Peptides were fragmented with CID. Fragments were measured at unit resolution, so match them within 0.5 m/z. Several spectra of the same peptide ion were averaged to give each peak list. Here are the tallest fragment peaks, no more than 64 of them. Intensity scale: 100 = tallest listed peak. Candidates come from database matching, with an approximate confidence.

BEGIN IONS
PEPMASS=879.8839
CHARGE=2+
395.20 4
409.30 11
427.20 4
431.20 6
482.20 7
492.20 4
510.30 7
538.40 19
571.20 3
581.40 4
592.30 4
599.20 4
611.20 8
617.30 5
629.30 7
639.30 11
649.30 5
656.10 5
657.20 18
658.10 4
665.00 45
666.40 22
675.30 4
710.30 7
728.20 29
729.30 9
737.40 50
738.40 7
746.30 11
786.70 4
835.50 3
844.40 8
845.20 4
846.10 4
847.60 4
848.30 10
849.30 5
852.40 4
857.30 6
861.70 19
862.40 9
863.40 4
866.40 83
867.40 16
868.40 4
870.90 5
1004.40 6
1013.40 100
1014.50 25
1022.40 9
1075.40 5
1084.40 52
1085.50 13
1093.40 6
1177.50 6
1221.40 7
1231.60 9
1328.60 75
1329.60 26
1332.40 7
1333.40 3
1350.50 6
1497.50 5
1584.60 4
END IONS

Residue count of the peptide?
15 residues in total.

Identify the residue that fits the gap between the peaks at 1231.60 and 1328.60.
The gap equals 97.00 and corresponds to proline (P), which has a residue mass of 97.05.

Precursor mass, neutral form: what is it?
1757.753 Da, calculated as (m/z − 1.00728) × 2.

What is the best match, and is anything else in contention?
EGDEPFAFEAQEFSR (confident)

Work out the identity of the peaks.
1013.40 y8 | 866.40 y7 | 1328.60 y11 | 1084.40 y9 | 737.40 y6 | 665.00 y11(2+) | 728.20 b7-H2O | 1329.60 y11+i | 1014.50 y8+i | 666.40 y5 | 538.40 y4 | 657.20 b6-H2O | 867.40 y7+i | 1085.50 y9+i | 409.30 y3 | 746.30 b7 | 848.30 y7-H2O | 729.30 b7-H2O+i | 1231.60 y10 | 1022.40 b9 | 510.30 b5-H2O | 738.40 y6+i | 1221.40 b11 | 431.20 b4 | 1004.40 b9-H2O | 1093.40 b10 | 1350.50 b12 | 870.90 precursor-H2O(2+) | 1497.50 b13 | 1075.40 b10-H2O | 649.30 y5-NH3 | 658.10 b6-H2O+i | 675.30 b6 | 1584.60 b14

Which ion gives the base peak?
That's y8 at m/z 1013.40, in other words the last 8 residues (FEAQEFSR), charge 1+.

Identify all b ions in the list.
b4, b6, b7, b9, b10, b11, b12, b13 and b14.

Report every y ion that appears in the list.
y3, y4, y5, y6, y7, y8, y9, y10 and y11.